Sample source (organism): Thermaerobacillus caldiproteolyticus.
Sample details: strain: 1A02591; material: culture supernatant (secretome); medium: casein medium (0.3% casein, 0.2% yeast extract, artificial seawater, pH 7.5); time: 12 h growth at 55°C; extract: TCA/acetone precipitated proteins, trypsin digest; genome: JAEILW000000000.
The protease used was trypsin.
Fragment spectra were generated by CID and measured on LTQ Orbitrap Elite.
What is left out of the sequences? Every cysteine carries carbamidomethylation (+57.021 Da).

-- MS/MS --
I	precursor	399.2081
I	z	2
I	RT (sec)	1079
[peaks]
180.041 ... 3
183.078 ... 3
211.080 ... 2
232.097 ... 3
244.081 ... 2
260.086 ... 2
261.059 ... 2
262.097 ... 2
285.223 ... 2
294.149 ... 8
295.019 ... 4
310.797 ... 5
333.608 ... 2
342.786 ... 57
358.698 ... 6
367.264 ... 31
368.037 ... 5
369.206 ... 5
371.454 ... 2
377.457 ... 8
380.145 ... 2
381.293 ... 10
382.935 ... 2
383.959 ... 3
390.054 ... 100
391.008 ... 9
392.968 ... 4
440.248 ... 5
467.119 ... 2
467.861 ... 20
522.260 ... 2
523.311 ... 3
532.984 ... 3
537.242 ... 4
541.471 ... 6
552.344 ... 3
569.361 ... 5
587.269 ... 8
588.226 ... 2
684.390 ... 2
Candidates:
#1 LPM[Oxidation]AHGR [75%]
Annotation:
294.149  y(5)++
369.206  y(3)
440.248  y(4)
587.269  y(5)